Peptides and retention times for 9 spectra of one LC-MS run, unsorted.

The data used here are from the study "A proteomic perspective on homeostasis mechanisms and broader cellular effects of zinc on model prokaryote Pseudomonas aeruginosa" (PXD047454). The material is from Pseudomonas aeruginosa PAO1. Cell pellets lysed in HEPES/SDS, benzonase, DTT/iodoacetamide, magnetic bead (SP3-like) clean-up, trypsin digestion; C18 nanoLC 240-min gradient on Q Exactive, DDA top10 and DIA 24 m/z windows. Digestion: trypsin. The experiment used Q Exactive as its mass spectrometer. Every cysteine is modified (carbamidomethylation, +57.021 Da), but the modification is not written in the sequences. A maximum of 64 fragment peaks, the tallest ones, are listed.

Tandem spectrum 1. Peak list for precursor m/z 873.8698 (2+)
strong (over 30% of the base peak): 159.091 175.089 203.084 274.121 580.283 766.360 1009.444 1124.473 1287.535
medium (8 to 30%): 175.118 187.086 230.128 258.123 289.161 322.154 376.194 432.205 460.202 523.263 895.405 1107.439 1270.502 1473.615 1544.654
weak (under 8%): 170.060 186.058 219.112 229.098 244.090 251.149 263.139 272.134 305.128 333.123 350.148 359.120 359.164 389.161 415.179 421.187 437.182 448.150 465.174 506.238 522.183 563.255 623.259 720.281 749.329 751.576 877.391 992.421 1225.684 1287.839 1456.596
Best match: AMAWYDNEWGFSNR - very high
Peak annotations:
- 175.118: y1
- 289.161: y2
- 376.194: y3
- 523.263: y4
- 580.283: y5
- 766.360: y6
- 895.405: y7
- 1009.444: y8
- 1124.473: y9
- 1287.535: y10
- 1473.615: y11
- 1544.654: y12
- 203.084: b2
- 274.121: b3
- 460.202: b4
- 623.259: b5
- 272.134: y2-NH3
- 359.164: y3-NH3
- 506.238: y4-NH3
- 563.255: y5-NH3
- 749.329: y6-NH3
- 877.391: y7-H2O
- 992.421: y8-NH3
- 1107.439: y9-NH3
- 1270.502: y10-NH3
- 1456.596: y11-NH3
- 720.281: b6-H2O
- 175.089: a2
- 432.205: a4
- 230.128: internal-AW-CO
- 244.090: internal-NE
- 258.123: internal-AW
- 322.154: internal-WY-CO
- 350.148: internal-WY
- 359.120: internal-DNE
- 389.161: internal-MAW
- 421.187: internal-AWY
- 465.174: internal-WYD
- 522.183: internal-YDNE
- 159.091: W immonium
Retention time: 159.8 min

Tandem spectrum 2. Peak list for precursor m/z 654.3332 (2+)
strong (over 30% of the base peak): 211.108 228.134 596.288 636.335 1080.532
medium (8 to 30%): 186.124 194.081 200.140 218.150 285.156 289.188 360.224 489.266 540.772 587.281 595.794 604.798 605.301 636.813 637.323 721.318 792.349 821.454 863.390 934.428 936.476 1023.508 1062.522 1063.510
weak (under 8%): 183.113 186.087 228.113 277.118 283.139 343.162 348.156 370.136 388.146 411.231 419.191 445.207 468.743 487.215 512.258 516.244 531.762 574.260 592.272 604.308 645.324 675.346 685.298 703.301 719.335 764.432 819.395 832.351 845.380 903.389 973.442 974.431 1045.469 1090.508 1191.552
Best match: VQGSDGKFEAAAK - very high
Peak annotations:
- 218.150: y2
- 289.188: y3
- 360.224: y4
- 489.266: y5
- 636.335: y6
- 764.432: y7
- 821.454: y8
- 411.231: y8 2+
- 936.476: y9
- 468.743: y9 2+
- 1023.508: y10
- 512.258: y10 2+
- 1080.532: y11
- 540.772: y11 2+
- 604.798: y12 2+
- 228.134: b2
- 285.156: b3
- 487.215: b5
- 819.395: b8
- 1090.508: b11
- 1062.522: y11-H2O
- 1063.510: y11-NH3
- 531.762: y11-H2O 2+
- 1191.552: y12-NH3
- 595.794: y12-H2O 2+
- 596.288: y12-NH3 2+
- 211.108: b2-NH3
- 200.140: a2
- 645.324: prec-H2O 2+
- 186.087: internal-QG
- 186.124: internal-GK
- 277.118: internal-FE
- 343.162: internal-EAAA
- 348.156: internal-FEA
- 388.146: internal-QGSD
- 419.191: internal-FEAA
- 605.301: y12 2+ isotope
Retention time: 28.2 min

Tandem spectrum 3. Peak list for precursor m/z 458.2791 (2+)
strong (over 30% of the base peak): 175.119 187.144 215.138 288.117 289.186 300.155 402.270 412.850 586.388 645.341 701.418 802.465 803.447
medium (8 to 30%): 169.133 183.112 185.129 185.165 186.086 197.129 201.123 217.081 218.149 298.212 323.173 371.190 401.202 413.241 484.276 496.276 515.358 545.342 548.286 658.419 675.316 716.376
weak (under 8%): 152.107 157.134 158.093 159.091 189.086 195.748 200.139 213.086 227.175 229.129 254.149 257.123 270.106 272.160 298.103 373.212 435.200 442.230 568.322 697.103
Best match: ITDALLAAK - very high
Peak annotations:
- 218.149: y2
- 289.186: y3
- 402.270: y4
- 515.358: y5
- 586.388: y6
- 701.418: y7
- 802.465: y8
- 215.138: b2
- 401.202: b4
- 200.139: y2-H2O
- 201.123: y2-NH3
- 272.160: y3-NH3
- 197.129: b2-H2O
- 496.276: b5-H2O
- 187.144: a2
- 157.134: internal-AL-CO
- 185.129: internal-AL
- 189.086: internal-TD-CO
- 217.081: internal-TD
- 227.175: internal-LL
- 270.106: internal-TDA-H2O
- 288.117: internal-TDA
- 298.212: internal-ALL
- 300.155: internal-DAL
- 413.241: internal-DALL
Retention time: 79.3 min

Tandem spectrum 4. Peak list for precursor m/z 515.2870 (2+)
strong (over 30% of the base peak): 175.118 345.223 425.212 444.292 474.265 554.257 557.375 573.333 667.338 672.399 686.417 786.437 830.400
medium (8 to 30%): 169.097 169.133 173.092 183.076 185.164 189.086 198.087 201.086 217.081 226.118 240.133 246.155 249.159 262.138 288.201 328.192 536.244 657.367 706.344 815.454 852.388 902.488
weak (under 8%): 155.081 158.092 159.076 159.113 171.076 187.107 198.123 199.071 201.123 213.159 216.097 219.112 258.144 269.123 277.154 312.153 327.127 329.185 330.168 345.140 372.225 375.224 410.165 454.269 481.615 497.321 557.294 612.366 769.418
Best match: GSVNDLVVAR - very high
Peak annotations:
- 175.118: y1
- 246.155: y2
- 345.223: y3
- 444.292: y4
- 557.375: y5
- 672.399: y6
- 786.437: y7
- 158.092: y1-NH3
- 328.192: y3-NH3
- 769.418: y7-NH3
- 226.118: b3-H2O
- 667.338: b7-H2O
Likely co-fragmented peptide: GASELVEVAR, charge 2, m/z 515.78; its peaks: b3 216.097, b4 345.140, y4 474.265, b6 557.294, y5 573.333, y6 686.417, y7 815.454, y8 902.488
Retention time: 73.1 min

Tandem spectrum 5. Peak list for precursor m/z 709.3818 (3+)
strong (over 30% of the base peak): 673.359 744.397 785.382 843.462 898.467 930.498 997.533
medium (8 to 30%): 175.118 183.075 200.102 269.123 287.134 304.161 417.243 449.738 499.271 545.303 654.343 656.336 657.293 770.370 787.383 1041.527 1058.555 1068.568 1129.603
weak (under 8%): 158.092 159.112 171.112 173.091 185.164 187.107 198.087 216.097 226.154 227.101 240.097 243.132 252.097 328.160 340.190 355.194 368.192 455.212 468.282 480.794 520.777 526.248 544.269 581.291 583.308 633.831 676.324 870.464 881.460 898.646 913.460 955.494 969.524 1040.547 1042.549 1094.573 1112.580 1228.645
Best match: KPELDAMLVAQSVAQQLER - very high
Peak annotations:
- 175.118: y1
- 304.161: y2
- 417.243: y3
- 545.303: y4
- 673.359: y5
- 744.397: y6
- 843.462: y7
- 930.498: y8
- 1058.555: y9
- 1129.603: y10
- 226.154: b2
- 355.194: b3
- 468.282: b4
- 583.308: b5
- 654.343: b6
- 785.382: b7
- 898.467: b8
- 449.738: b8 2+
- 997.533: b9
- 499.271: b9 2+
- 1068.568: b10
- 158.092: y1-NH3
- 287.134: y2-NH3
- 656.336: y5-NH3
- 1040.547: y9-H2O
- 1041.527: y9-NH3
- 520.777: y9-H2O 2+
- 159.112: internal-SV-CO
- 171.112: internal-VA
- 187.107: internal-SV
- 198.087: internal-QS-H2O
- 200.102: internal-AQ
- 216.097: internal-QS
- 227.101: internal-PE
- 243.132: internal-EL
- 328.160: internal-AQQ
- 455.212: internal-PELD
- 526.248: internal-PELDA
- 657.293: internal-PELDAM
Retention time: 189.3 min

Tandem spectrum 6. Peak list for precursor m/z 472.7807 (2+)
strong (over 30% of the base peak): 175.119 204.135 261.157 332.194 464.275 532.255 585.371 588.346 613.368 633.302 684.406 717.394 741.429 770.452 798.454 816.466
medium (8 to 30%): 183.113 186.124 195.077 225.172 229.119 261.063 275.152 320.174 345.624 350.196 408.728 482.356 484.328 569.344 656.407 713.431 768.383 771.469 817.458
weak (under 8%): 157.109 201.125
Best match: RLLTEAGGK - very high
Peak annotations:
- 204.135: y2
- 261.157: y3
- 332.194: y4
- 484.328: b4
- 613.368: b5
- 684.406: b6
- 741.429: b7
- 798.454: b8
- 186.124: y2-H2O
- 585.371: a5
- 656.407: a6
- 713.431: a7
- 770.452: a8
Retention time: 24.6 min

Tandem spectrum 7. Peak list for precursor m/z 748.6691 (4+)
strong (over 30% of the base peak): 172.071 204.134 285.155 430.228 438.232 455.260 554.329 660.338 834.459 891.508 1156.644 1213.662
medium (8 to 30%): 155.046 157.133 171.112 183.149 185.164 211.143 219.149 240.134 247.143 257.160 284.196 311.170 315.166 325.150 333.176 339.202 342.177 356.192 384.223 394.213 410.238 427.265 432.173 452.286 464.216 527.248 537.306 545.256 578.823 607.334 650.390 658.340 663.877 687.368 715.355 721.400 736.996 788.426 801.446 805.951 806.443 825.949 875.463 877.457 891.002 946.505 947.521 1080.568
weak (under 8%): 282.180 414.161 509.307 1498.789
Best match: GNLVAVISDGTAILGLGNLGPLASKPVMEGK - very high
Peak annotations:
- 204.134: y2
- 333.176: y3
- 464.216: y4
- 660.338: y6
- 788.426: y7
- 875.463: y8
- 438.232: y8 2+
- 946.505: y9
- 1156.644: y11
- 578.823: y11 2+
- 1213.662: y12
- 607.334: y12 2+
- 663.877: y13 2+
- 805.951: y16 2+
- 834.459: y17 2+
- 891.002: y18 2+
- 172.071: b2
- 285.155: b3
- 384.223: b4
- 455.260: b5
- 554.329: b6
- 315.166: y3-H2O
- 825.949: y17-NH3 2+
- 155.046: b2-NH3
- 537.306: b6-NH3
- 650.390: b7-NH3
- 1080.568: b12-H2O
- 257.160: a3
- 427.265: a5
- 171.112: internal-VA
- 183.149: internal-PL-CO
- 211.143: internal-PL
- 282.180: internal-PLA
- 284.196: internal-LVA
- 339.202: internal-GPLA
- 342.177: internal-GLGN
- 891.508: y18 2+ isotope
Retention time: 200.0 min

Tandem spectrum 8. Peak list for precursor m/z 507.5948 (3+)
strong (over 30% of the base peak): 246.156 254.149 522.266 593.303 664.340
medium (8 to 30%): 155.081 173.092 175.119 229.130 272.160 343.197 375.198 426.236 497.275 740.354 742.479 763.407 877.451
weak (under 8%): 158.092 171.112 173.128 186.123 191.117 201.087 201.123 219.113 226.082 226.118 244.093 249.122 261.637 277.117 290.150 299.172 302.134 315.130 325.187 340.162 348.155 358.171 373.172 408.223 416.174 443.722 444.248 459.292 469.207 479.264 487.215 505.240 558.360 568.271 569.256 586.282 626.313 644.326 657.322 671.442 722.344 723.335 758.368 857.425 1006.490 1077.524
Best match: ATVATAENVAAFEAR - very high
Peak annotations:
- 175.119: y1
- 246.156: y2
- 375.198: y3
- 522.266: y4
- 261.637: y4 2+
- 593.303: y5
- 664.340: y6
- 763.407: y7
- 877.451: y8
- 1006.490: y9
- 1077.524: y10
- 173.092: b2
- 272.160: b3
- 343.197: b4
- 444.248: b5
- 644.326: b7
- 758.368: b8
- 158.092: y1-NH3
- 229.130: y2-NH3
- 358.171: y3-NH3
- 505.240: y4-NH3
- 155.081: b2-H2O
- 254.149: b3-H2O
- 325.187: b4-H2O
- 426.236: b5-H2O
- 497.275: b6-H2O
- 626.313: b7-H2O
- 740.354: b8-H2O
- 171.112: internal-VA
- 173.128: internal-TV-CO
- 191.117: internal-AF-CO
- 201.087: internal-AE
- 201.123: internal-TV
- 219.113: internal-AF
- 226.082: internal-EN-H2O
- 244.093: internal-EN
- 249.122: internal-FE-CO
- 277.117: internal-FE
- 290.150: internal-AAF
- 302.134: internal-TAE
- 315.130: internal-AEN
- 348.155: internal-AFE
- 373.172: internal-ATAE
- 416.174: internal-TAEN
Retention time: 101.7 min

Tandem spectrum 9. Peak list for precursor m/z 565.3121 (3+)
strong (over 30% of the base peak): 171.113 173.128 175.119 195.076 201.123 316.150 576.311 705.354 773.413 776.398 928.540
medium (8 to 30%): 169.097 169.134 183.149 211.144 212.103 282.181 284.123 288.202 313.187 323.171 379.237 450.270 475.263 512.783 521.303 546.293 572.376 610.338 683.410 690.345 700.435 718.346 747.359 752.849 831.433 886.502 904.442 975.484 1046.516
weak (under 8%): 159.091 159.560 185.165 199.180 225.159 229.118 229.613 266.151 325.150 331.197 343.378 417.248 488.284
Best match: VAVPAPLAAQAETATQR - very high
Peak annotations:
- 175.119: y1
- 475.263: y4
- 576.311: y5
- 705.354: y6
- 776.398: y7
- 904.442: y8
- 975.484: y9
- 1046.516: y10
- 171.113: b2
- 266.151: internal-PAP
- 282.181: internal-APL
- 379.237: internal-PAPL
- 450.270: internal-PAPLA
Likely co-fragmented peptide: YEVHGMDIGSDAIER, charge 3, m/z 564.59; its peaks: y3 417.248, y4 488.284, y6 690.345, y7 747.359
Retention time: 106.2 min